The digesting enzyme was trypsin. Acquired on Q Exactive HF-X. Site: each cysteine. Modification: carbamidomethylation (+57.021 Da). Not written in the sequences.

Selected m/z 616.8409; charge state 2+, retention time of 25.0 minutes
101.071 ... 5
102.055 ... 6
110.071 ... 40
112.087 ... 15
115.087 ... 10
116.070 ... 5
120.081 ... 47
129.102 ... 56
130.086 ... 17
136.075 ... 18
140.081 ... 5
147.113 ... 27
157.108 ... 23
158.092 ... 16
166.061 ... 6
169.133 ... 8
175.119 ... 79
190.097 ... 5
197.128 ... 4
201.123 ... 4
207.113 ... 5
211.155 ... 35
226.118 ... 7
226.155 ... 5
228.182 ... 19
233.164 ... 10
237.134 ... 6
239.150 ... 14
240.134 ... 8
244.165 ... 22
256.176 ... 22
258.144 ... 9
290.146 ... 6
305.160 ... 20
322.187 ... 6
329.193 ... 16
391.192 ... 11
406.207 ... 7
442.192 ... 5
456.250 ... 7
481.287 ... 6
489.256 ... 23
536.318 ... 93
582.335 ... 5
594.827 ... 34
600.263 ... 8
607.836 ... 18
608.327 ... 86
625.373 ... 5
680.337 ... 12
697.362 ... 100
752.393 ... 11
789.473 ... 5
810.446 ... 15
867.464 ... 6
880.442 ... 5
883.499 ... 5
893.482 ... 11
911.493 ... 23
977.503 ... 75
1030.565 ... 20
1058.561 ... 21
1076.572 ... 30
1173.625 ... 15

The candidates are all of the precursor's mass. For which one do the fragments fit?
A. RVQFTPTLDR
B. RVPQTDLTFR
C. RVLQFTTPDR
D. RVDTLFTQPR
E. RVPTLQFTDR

Best fit: B

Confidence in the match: 99%
Peak labels:
- Q immonium, 101.071
- R-NH3 immonium, 112.087
- F immonium, 120.081
- y1-H2O, 157.108
- y1-NH3, 158.092
- internal VP-CO, 169.133
- y1, 175.119
- internal VP, 197.128
- internal PQ, 226.118
- a2, 228.182
- b2-NH3, 239.150
- b2, 256.176
- y2-NH3, 305.160
- y2, 322.187
- y3-NH3, 406.207
- internal PQTD, 442.192
- b8^2+, 456.250
- b4, 481.287
- y8^2+, 489.256
- y4, 536.318
- b5, 582.335
- precursor-H2O^2+, 607.836
- precursor-NH3^2+, 608.327
- b6-NH3, 680.337
- b6, 697.362
- y6, 752.393
- b7, 810.446
- a8, 883.499
- b8-H2O, 893.482
- b8, 911.493
- y8, 977.503
- a9, 1030.565
- b9, 1058.561
- y9, 1076.572